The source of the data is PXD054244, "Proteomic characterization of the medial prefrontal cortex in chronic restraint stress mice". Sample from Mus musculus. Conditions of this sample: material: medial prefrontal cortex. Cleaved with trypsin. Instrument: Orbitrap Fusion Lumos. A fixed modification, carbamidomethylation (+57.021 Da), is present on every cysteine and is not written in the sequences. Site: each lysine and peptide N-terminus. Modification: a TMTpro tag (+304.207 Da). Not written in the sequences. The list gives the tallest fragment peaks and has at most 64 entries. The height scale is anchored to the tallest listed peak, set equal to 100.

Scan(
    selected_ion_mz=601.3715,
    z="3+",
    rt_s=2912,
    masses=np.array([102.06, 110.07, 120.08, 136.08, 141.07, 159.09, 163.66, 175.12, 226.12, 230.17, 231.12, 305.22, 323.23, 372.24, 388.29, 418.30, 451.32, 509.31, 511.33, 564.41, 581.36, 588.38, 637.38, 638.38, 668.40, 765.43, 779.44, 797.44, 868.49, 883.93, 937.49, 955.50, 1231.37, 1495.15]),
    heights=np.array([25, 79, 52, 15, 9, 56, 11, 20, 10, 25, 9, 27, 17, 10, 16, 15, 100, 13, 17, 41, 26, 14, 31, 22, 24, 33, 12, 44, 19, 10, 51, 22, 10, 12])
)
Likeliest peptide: LYSEASVALLK - very strong, 99%
Modified residues: only the fixed ones
Elemental formula: C71[13C]14H142N14[15N]4O23
Mass error: +4.5 ppm
Backbone bonds with an ion: 8 of 10
Taxon: Mus musculus
Residues the ladder does not order: V7-L9
Ions assigned:
102.06 imm(E)
136.08 imm(Y)
305.22 cleaved tag
418.30 b1
451.32 y1
564.41 y2
581.36 b2
668.40 b3
779.44 b4-H2O
797.44 b4
868.49 b5
937.49 b6-H2O
955.50 b6